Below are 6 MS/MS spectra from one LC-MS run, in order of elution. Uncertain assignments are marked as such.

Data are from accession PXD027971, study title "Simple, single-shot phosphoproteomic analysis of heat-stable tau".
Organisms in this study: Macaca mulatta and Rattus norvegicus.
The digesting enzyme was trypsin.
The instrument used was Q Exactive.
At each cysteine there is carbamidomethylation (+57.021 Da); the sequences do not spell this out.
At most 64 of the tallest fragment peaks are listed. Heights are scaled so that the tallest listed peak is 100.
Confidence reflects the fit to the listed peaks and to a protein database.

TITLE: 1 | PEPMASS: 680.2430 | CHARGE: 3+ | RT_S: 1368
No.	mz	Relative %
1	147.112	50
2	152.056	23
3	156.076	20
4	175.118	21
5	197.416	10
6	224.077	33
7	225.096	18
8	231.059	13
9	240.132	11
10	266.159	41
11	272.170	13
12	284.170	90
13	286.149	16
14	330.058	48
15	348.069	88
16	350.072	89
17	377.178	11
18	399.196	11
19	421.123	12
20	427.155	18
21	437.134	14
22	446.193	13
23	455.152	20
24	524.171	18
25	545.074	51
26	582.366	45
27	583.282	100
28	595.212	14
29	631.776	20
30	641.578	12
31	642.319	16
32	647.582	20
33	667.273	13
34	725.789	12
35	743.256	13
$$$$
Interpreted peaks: y1 = 147.112 | y2 = 284.170 | y3 = 399.196 | y5 = 642.319 | b2 = 231.059 | b4 = 455.152 | y2-H2O = 266.159 | y6-H2O 2+ = 377.178 | b4-H2O = 437.134 | b5-H3PO4 = 524.171 | b6-H3PO4 = 595.212 | a4 = 427.155 | p-H3PO4 3+ = 647.582
Candidate sequences:
#1 DDSHS[+79.9663]AEDSEDEKDDHK (0.45)
#2 DDSHSAEDS[+79.9663]EDEKDDHK (0.35)
#3 DDS[+79.9663]HSAEDSEDEKDDHK (0.15)
The peaks do not settle the modification site.

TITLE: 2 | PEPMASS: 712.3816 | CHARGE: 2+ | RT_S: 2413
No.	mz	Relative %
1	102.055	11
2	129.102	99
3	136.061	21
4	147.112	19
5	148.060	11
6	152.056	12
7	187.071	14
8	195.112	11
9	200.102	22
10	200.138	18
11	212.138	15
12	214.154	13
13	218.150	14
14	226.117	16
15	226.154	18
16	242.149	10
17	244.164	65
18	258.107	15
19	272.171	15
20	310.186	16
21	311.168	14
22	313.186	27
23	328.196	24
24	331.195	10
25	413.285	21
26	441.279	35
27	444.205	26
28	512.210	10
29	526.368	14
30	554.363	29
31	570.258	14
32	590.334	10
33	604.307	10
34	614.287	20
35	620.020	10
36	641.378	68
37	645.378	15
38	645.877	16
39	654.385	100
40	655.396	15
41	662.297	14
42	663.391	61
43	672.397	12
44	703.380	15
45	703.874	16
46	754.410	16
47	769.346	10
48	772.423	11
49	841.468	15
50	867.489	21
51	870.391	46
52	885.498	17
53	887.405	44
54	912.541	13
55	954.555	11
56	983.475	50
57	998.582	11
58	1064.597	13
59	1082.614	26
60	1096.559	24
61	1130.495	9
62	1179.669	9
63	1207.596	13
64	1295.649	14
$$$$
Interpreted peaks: y1 = 147.112 | y2 = 244.164 | y4 = 512.210 | y6 = 769.346 | y7 = 870.391 | y8 = 983.475 | y9 = 1096.559 | y11 = 1295.649 | b2 = 200.138 | b3 = 328.196 | b4 = 441.279 | b5 = 554.363 | b8 = 912.541 | y1-H2O = 129.102 | y2-H2O = 226.154 | y3-H3PO4 = 313.186 | y7-H3PO4 = 772.423 | y8-H3PO4 = 885.498 | y9-H3PO4 = 998.582 | y10-NH3 = 1207.596 | b3-H2O = 310.186 | b3-NH3 = 311.168 | b10-H3PO4 = 1082.614 | b11-H3PO4 = 1179.669 | b11-H3PO4 2+ = 590.334 | a4 = 413.285 | a5 = 526.368 | p-H3PO4 2+ = 663.391 | int. AQ = 200.102 | int. QI-CO = 214.154 | int. QI = 242.149 | imm E = 102.055
Candidate sequences:
#1 KAQIITEKTS[+79.9663]PK (0.60)
#2 KAQIITEKT[+79.9663]SPK (0.40)
The peaks do not settle the modification site.
Protein: Reticulon-4 (Rtn4, Q9JK11)
Residues: 479-490
Apparently also in the isolation window: AGEASAESTGAADGAPQEEGEAK, 3+, precursor 711.64. Ions: y2 = 218.150 | b3 = 258.107 | y6 = 662.297 | y8 = 887.405 | y11 = 1130.495

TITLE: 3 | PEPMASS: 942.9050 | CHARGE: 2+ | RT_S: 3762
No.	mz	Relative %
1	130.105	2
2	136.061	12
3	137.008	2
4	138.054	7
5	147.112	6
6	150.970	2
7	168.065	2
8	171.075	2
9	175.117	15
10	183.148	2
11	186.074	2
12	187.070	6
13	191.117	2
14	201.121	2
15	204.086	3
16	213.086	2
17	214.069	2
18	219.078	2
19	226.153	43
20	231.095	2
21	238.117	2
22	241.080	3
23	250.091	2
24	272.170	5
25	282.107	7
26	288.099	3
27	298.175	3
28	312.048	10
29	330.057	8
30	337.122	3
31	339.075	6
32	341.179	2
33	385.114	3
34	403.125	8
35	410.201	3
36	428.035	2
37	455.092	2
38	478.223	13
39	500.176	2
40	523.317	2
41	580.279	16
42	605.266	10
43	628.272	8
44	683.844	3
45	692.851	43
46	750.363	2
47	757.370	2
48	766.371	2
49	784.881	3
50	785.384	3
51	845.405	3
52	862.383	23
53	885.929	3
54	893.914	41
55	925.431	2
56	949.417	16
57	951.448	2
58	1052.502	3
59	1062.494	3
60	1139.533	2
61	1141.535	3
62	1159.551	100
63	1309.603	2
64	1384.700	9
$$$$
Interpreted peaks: y1 = 175.117 | y4 = 478.223 | y8 = 862.383 | y9 = 949.417 | y10 = 1062.494 | y11 = 1159.551 | y11 2+ = 580.279 | y13 = 1384.700 | y13 2+ = 692.851 | y14 2+ = 750.363 | b2 = 219.078 | y11-H2O = 1141.535 | y13-H2O 2+ = 683.844 | y15-H3PO4 2+ = 784.881 | b3-H3PO4 = 288.099 | b4-H3PO4 = 403.125 | b5-H3PO4 = 500.176 | b6-H3PO4 = 628.272 | b9-H3PO4 = 925.431 | b13-H3PO4 = 1309.603 | p-H3PO4 2+ = 893.914 | int. AD = 187.070 | int. LS = 201.121 | int. DP = 213.086 | int. PK = 226.153 | int. PLS = 298.175 | int. DPK = 341.179 | int. PKPLS = 523.317 | y15-H3PO4 2+ isotope = 785.384
Candidate sequences:
#1 SMS[+79.9663]DPKPLSPTADESSR (0.95)
Mods: phosphorylation on S3
Molecular formula: C73H122N21O33PS
Mass error: -0.9 ppm
Backbone bonds with an ion: 9 of 16
Residues whose order the peaks leave open: S1-M2, P5-K6, P10-D13, E14-S16

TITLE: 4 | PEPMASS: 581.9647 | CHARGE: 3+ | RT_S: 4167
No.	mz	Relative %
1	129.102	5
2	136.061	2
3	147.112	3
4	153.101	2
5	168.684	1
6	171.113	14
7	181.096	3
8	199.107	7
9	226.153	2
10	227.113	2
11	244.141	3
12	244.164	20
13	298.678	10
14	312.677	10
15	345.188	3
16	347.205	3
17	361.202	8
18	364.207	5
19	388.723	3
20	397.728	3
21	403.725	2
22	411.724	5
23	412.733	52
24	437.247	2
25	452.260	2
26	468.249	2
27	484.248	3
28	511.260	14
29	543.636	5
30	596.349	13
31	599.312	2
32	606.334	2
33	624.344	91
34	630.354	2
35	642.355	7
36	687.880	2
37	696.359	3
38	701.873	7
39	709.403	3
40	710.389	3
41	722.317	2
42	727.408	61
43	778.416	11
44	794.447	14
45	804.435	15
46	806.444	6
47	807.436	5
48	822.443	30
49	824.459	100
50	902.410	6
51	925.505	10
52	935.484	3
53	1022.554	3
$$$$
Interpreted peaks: y1 = 147.112 | y2 = 244.164 | y5 = 630.354 | y6 = 727.408 | y6 2+ = 364.207 | y7 = 824.459 | y7 2+ = 412.733 | y8 = 925.505 | y9 = 1022.554 | b2 = 244.141 | b3 = 345.188 | b6 = 722.317 | y1-H2O = 129.102 | y2-H2O = 226.153 | y6-H2O = 709.403 | y7-H2O = 806.444 | y7-NH3 = 807.436 | y7-H2O 2+ = 403.725 | b2-NH3 = 227.113 | b5-H3PO4 = 511.260 | b6-H3PO4 = 624.344 | b6-H3PO4 2+ = 312.677 | b7-H3PO4 2+ = 361.202 | b8-H3PO4 = 822.443 | b8-H2O = 902.410 | b8-H3PO4 2+ = 411.724 | b13-H3PO4 2+ = 701.873 | int. TP-CO = 171.113 | int. TP-H2O = 181.096 | int. TP = 199.107 | int. PPTR = 452.260 | int. PTRE = 484.248
Candidate sequences:
#1 SRTPS[+79.9663]LPTPPTREPK (0.95)
Mods: phosphorylation on S5
Molecular formula: C72H123N22O26P
Mass error: +0.4 ppm
Backbone bonds with an ion: 9 of 14
Residues whose order the peaks leave open: S1-R2, P4-L6, T11-E13

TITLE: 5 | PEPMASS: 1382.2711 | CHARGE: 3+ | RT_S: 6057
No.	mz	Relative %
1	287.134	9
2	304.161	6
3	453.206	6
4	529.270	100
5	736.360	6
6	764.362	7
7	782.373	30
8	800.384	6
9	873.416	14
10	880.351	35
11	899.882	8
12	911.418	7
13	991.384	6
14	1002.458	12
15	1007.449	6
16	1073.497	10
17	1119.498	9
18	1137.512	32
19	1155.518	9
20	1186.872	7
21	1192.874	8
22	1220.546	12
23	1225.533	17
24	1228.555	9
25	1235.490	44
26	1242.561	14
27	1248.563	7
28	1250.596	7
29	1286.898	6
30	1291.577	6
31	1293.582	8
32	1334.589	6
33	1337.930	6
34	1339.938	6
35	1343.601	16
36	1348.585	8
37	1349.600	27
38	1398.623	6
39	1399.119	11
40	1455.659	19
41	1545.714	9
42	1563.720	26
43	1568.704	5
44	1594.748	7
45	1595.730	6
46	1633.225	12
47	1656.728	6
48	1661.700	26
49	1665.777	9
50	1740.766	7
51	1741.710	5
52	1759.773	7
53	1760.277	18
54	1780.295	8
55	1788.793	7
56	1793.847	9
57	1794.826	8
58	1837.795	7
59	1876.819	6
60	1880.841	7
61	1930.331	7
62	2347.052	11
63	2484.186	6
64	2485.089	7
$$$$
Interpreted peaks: y2 = 304.161 | y4 = 529.270 | y7 = 880.351 | y10 = 1235.490 | y11 = 1348.585 | y14 = 1661.700 | y15 2+ = 899.882 | y33 2+ = 1837.795 | y35 3+ = 1286.898 | b3 = 287.134 | b8 = 736.360 | b9 = 873.416 | b10 = 1002.458 | b11 = 1073.497 | b13 = 1293.582 | b16 = 1594.748 | b17 = 1665.777 | b18 = 1793.847 | b23 = 2347.052 | b24 2+ = 1242.561 | b26 2+ = 1334.589 | b27 2+ = 1399.119 | b28 2+ = 1455.659 | b30 2+ = 1568.704 | b31 2+ = 1633.225 | y7-H3PO4 = 782.373 | y8-H3PO4 = 911.418 | y8-H2O = 991.384 | y10-H3PO4 = 1137.512 | y11-H3PO4 = 1250.596 | y14-H3PO4 = 1563.720 | y33-H3PO4 2+ = 1788.793 | b5-H2O = 453.206 | b34-H3PO4 2+ = 1759.773 | p-H3PO4 3+ = 1349.600 | b34-H3PO4 2+ isotope = 1760.277
Candidate sequences:
#1 ASQPSPPAHEAGYSTLAQSYTSDHPSELPEEPSS[+79.9663]PQER (0.95)
#2 ASQPSPPAHEAGYSTLAQSYTSDHPSELPEEPS[+79.9663]SPQER (0.05)
The peaks do not settle the modification site.
Mods: phosphorylation on S34
Molecular formula: C173H259N48O69P
Mass error: -1.4 ppm
Backbone bonds with an ion: 19 of 37
Protein: Microtubule-associated protein 2 (Map2, P15146)
Residues: 624-661
Residues whose order the peaks leave open: A1-Q3, P4-S5, P6-A8, G12-Y13, S14-L16, S19-D23, P25-S26, P29-E30, P32-S34, P35-Q36, E37-R38

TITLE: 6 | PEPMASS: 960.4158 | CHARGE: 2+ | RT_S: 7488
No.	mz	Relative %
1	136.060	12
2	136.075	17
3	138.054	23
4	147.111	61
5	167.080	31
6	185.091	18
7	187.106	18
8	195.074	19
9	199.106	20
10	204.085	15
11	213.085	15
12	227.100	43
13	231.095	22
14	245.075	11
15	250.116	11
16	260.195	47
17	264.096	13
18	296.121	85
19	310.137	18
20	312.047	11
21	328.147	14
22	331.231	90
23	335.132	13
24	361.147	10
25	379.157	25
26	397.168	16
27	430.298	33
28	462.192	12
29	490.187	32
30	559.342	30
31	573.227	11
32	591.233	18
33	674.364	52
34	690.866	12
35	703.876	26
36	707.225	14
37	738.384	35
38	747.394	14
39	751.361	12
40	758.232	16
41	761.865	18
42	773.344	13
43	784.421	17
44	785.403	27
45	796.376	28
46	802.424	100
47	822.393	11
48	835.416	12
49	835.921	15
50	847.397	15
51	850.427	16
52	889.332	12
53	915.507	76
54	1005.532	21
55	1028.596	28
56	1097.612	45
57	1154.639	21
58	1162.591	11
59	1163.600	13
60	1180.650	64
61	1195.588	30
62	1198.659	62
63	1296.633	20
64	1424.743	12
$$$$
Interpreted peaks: y1 = 147.111 | y2 = 260.195 | y3 = 331.231 | y4 = 430.298 | y5 = 559.342 | y6 = 674.364 | y7 = 802.424 | y8 = 915.507 | y9 = 1028.596 | y10 = 1195.588 | y11 = 1296.633 | y13 2+ = 761.865 | b2 = 231.095 | y7-H2O = 784.421 | y7-NH3 = 785.403 | y10-H3PO4 = 1097.612 | y11-H3PO4 = 1198.659 | y13-H3PO4 = 1424.743 | y14-H3PO4 2+ = 796.376 | b2-H2O = 213.085 | b4-H3PO4 = 397.168 | b6-H2O = 707.225 | int. PE-CO = 199.106 | int. PE = 227.100 | int. DE = 245.075 | int. PET-H2O = 310.137 | int. PET = 328.147
Candidate sequences:
#1 ETS[+79.9663]PETS[+79.9663]LIQDEVALK (0.99)
Mods: phosphorylation on S3 and phosphorylation on S7
Molecular formula: C75H128N18O36P2
Mass error: -2.3 ppm
Backbone bonds with an ion: 13 of 15
Protein: Microtubule-associated protein 2 (Map2, P15146)
Residues: 1160-1175
Residues whose order the peaks leave open: E1-T2, P4-E5